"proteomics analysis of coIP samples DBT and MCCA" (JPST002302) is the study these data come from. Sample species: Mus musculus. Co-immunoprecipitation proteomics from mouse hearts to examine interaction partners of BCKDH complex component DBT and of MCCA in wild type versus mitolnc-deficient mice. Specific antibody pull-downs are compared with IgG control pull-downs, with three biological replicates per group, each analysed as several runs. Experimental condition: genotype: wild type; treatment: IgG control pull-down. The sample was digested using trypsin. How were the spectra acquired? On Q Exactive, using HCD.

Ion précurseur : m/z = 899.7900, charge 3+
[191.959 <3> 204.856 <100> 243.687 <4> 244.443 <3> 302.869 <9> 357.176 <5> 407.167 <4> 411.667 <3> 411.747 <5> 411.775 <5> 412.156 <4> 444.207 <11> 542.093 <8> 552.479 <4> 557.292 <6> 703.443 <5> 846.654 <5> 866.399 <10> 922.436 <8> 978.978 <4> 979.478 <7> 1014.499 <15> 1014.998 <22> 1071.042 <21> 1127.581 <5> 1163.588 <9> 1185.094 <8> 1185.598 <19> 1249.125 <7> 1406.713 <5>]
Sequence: NLESLLATNRDKEFQSHLTSHEK, 60%
Observed mass: 2696.348 Da
Assignments: b3 (357.176) | b4 (444.207) | b5 (557.292) | y16++ (978.978) | y16++ isotope (979.478) | y17++ (1014.499) | y17++ isotope (1014.998) | y18++ (1071.042) | y19++ (1127.581)